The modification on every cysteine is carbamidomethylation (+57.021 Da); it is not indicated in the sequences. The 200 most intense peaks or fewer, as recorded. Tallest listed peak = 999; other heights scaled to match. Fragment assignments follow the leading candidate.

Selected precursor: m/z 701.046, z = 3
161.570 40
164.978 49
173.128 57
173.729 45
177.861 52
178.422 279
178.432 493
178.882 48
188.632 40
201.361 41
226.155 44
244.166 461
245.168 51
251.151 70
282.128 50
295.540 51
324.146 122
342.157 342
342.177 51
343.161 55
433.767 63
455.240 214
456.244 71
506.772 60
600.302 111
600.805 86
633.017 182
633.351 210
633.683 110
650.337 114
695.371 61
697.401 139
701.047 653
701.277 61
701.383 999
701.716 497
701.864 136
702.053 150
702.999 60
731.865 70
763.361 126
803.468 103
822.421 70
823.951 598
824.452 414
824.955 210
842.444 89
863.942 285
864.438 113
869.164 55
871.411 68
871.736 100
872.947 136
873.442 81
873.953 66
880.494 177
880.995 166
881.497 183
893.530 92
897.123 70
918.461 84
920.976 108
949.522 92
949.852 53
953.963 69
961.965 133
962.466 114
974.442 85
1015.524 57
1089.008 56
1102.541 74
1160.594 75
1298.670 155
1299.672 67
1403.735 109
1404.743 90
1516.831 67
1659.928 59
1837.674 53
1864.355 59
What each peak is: 244.166 y2+ +PK, 803.468 y7+, 823.951 y14++, 880.494 y15++ +L, 633.017 y16+++ +H, 342.157 b3+ +GFH, 455.240 b4+ +L, 600.302 b10++, 1298.670 b11+ +V, 822.421 b14++ +PTF, 872.947 b15++ +T, 226.155 y2-H2O+, 324.146 b3-H2O+, 863.942 b15-H2O++, 920.976 b16-NH3++, 695.371 precursor-NH3+++, 701.047 precursor+++, 251.151 internal HL, 245.168 y2+ 13C, 343.161 b3+ 13C, 456.244 b4+ 13C, 600.805 b10++ 13C, 633.351 y16+++ 13C, 633.683 y16+++ 13C2, 701.383 precursor+++ 13C, 701.716 precursor+++ 13C2, 702.053 precursor+++ 13C3, 824.452 y14++ 13C, 824.955 y14++ 13C2, 864.438 b15-H2O++ 13C, 873.442 b15++ 13C, 880.995 y15++ 13C, 881.497 y15++ 13C2, 1299.672 b11+ 13C
Proposed peptide: GFHLPSREFQVPTFTIPK
Estimated confidence: highly likely
Runners-up: -
Matched intensity: 65% | Cleavages seen: 8 of 17 | Protein match: Apolipoprotein B-100 (APOB, P04114) | Location: 1327-1344 | Species: Homo sapiens | Observed mass: 2100.116 Da

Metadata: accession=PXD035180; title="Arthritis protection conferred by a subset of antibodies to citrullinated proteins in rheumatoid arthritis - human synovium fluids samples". Derived from Homo sapiens. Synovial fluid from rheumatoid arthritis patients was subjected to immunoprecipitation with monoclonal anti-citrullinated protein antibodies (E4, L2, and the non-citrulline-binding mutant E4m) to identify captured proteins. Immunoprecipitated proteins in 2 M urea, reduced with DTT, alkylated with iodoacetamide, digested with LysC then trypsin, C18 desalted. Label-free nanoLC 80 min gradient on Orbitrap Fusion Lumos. Sample conditions: material: synovial fluid, immunoprecipitated; clinical group: rheumatoid arthritis. Digestion enzyme: trypsin. Instrument used: Orbitrap Fusion Lumos. Fragmentation used: HCD.